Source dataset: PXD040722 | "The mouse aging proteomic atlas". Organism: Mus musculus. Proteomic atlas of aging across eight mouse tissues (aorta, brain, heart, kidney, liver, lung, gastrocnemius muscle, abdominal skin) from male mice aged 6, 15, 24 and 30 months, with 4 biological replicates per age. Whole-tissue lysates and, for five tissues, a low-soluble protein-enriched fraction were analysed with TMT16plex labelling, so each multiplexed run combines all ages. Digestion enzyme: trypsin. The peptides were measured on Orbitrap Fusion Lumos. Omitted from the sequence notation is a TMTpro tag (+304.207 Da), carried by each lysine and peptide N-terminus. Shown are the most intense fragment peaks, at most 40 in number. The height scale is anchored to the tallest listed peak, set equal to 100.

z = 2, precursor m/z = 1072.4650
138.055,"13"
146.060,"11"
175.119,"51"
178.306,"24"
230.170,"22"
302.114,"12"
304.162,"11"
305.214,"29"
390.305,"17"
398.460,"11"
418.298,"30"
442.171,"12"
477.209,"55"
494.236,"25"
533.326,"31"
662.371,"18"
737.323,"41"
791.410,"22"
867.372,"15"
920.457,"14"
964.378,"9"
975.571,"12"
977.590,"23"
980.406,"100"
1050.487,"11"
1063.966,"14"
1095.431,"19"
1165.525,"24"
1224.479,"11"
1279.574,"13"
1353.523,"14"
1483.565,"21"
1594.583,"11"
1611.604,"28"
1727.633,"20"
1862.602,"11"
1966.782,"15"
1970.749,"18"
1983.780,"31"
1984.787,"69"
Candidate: LDEEEEDNEGGEW(kyn)ER
Reliability: 90%
Also possible: -
PTMs: oxidation to kynurenine on W13; Molecular formula: C81[13C]7H131N21[15N]2O39; Calculated mass: 2142.9150 Da; Mass error: +0.2 ppm; Matched intensity: 56%; Bond coverage: 11 of 14; Order not shown by the fragments: N8-E9, G10-E12
Annotated peaks:
y1: 175.119
y2: 304.162
tag ion: 305.214
a1: 390.305
b1: 418.298
y3-NH3: 477.209
y3: 494.236
b2: 533.326
b3: 662.371
y6: 737.323
b4: 791.410
b5: 920.457
y8: 980.406
y9: 1095.431
y10: 1224.479
y11: 1353.523
y13-NH3: 1594.583
y13: 1611.604